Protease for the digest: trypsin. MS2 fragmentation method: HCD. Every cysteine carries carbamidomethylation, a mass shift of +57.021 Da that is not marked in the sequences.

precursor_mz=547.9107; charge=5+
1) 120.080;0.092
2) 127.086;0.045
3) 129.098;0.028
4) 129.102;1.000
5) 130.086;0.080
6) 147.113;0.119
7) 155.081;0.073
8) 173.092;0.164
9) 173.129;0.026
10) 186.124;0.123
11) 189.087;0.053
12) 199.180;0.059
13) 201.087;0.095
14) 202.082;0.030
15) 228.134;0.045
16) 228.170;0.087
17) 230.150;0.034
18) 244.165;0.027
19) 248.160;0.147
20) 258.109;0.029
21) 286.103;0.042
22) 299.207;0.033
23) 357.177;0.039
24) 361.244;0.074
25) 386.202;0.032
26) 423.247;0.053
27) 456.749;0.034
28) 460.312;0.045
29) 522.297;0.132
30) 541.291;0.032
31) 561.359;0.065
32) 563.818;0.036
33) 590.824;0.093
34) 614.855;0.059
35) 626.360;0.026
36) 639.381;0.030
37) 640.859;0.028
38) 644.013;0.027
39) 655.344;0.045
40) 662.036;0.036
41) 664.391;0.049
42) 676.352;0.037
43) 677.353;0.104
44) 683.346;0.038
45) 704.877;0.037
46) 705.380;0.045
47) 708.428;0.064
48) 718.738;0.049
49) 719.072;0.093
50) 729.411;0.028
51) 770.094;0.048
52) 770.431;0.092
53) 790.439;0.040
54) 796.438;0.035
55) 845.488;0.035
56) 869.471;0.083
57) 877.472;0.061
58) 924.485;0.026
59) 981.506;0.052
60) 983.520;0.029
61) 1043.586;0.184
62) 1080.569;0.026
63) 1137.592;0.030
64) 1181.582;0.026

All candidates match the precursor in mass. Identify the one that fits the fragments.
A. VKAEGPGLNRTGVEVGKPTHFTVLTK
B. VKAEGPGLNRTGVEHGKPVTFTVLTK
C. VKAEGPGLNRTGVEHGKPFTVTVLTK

A; VKAEGPGLNRTGVEVGKPTHFTVLTK. Matched b and y ion counts: 19 for A, 14 for B and 13 for C.

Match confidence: 0.99
Peak labels: 120.080 = imm. F | 129.102 = y1-H2O | 130.086 = y1-NH3 | 147.113 = y1 | 228.170 = b2 | 230.150 = y2-H2O | 248.160 = y2 | 258.109 = internal-AEG | 299.207 = b3 | 361.244 = y3 | 386.202 = internal-KAEG | 423.247 = y7 2+ | 460.312 = y4 | 522.297 = y9 2+ | 561.359 = y5 | 590.824 = b12 2+ | 614.855 = y11 2+ | 662.036 = y18 3+ | 664.391 = y12 2+ | 683.346 = internal-PTHFTV | 704.877 = b14 2+ | 705.380 = b14 2+ iso1 | 708.428 = y6 | 718.738 = y20 3+ | 719.072 = y20 3+ iso1 | 770.094 = y22 3+ | 770.431 = y22 3+ iso1 | 845.488 = y7 | 1043.586 = y9